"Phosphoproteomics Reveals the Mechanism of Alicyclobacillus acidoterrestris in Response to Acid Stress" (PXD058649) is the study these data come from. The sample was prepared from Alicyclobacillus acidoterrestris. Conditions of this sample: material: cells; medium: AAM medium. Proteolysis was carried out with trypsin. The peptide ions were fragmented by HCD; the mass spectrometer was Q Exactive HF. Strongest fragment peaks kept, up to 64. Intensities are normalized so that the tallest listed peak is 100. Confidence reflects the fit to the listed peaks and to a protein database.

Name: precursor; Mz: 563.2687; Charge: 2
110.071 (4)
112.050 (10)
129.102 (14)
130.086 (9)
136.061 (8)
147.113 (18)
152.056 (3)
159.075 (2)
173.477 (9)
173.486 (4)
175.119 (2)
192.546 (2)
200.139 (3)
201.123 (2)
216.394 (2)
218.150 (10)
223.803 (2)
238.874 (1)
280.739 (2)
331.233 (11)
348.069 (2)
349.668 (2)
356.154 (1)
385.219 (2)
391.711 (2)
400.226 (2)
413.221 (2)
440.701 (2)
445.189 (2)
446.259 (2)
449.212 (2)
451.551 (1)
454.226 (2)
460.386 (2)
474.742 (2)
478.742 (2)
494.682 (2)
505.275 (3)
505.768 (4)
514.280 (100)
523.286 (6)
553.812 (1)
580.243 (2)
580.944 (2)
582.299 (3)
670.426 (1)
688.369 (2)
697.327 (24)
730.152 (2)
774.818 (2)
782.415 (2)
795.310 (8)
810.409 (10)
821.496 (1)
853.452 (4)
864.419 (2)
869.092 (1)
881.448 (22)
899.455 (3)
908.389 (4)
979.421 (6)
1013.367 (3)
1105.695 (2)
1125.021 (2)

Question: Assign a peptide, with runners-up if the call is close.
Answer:
  VERQS[+79.9663]DLAK (99%)

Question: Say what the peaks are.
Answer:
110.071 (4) unassigned
112.050 (10) unassigned
129.102 (14) y1-H2O
130.086 (9) y1-NH3
136.061 (8) unassigned
147.113 (18) y1
152.056 (3) unassigned
159.075 (2) unassigned
173.477 (9) unassigned
173.486 (4) unassigned
175.119 (2) unassigned
192.546 (2) unassigned
200.139 (3) y2-H2O
201.123 (2) a2
216.394 (2) unassigned
218.150 (10) y2
223.803 (2) unassigned
238.874 (1) unassigned
280.739 (2) unassigned
331.233 (11) y3
348.069 (2) unassigned
349.668 (2) unassigned
356.154 (1) unassigned
385.219 (2) b3
391.711 (2) unassigned
400.226 (2) y7-H3PO4²⁺
413.221 (2) unassigned
440.701 (2) y7-NH3²⁺
445.189 (2) unassigned
446.259 (2) y4
449.212 (2) y7²⁺
451.551 (1) unassigned
454.226 (2) unassigned
460.386 (2) unassigned
474.742 (2) unassigned
478.742 (2) unassigned
494.682 (2) unassigned
505.275 (3) unassigned
505.768 (4) unassigned
514.280 (100) precursor-H3PO4²⁺
523.286 (6) unassigned
553.812 (1) unassigned
580.243 (2) unassigned
580.944 (2) unassigned
582.299 (3) b5-H3PO4
670.426 (1) unassigned
688.369 (2) unassigned
697.327 (24) b6-H3PO4
730.152 (2) unassigned
774.818 (2) unassigned
782.415 (2) unassigned
795.310 (8) unassigned
810.409 (10) b7-H3PO4
821.496 (1) unassigned
853.452 (4) unassigned
864.419 (2) unassigned
869.092 (1) unassigned
881.448 (22) b8-H3PO4
899.455 (3) unassigned
908.389 (4) b7
979.421 (6) b8
1013.367 (3) unassigned
1105.695 (2) unassigned
1125.021 (2) unassigned

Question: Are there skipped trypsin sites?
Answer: 1 found, after R3.

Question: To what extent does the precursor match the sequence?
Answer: With a calculated m/z of 563.2686, the error comes to +0.1 ppm.